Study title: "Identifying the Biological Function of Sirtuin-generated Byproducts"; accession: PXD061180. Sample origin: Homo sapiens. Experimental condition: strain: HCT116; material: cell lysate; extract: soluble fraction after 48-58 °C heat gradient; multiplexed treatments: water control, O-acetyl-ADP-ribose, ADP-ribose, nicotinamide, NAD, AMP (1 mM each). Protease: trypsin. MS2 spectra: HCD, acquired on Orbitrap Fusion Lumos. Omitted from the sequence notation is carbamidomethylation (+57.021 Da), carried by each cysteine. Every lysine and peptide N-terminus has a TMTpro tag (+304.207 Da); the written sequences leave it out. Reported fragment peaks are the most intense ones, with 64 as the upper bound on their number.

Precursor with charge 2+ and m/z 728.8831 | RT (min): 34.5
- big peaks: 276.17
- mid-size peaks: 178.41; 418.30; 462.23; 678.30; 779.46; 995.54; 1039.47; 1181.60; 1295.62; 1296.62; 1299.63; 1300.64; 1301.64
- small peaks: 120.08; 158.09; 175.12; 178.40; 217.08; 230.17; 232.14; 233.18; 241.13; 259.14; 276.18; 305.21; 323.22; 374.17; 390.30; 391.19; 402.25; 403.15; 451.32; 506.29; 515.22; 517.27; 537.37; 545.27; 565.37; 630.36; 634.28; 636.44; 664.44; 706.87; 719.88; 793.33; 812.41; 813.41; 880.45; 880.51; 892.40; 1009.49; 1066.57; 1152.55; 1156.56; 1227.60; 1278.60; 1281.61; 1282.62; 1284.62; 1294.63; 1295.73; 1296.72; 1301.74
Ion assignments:
  175.12 y1
  276.17 y2
  391.19 y3
  462.23 y4
  678.30 y6
  793.33 y7
  892.40 y8
  1039.47 y9
  418.30 b1
  565.37 b2
  664.44 b3
  779.46 b4
  880.51 b5
  995.54 b6
  1066.57 b7
  1181.60 b8
  158.09 y1-NH3
  259.14 y2-NH3
  374.17 y3-NH3
  390.30 a1
  537.37 a2
  636.44 a3
  719.88 precursor-H2O++
  217.08 internal DT
  403.15 internal DTDA
  120.08 imm(F)
  305.21 intact tag
Proposed sequence: LFVDTDADTR
P(correct): 99%
PTMs: only the fixed ones | Theoretical neutral mass: 1455.7530 Da | From protein: Uridine-cytidine kinase 2 (UCK2, Q9BZX2) | Location: 153-162 | Protein's organism: Homo sapiens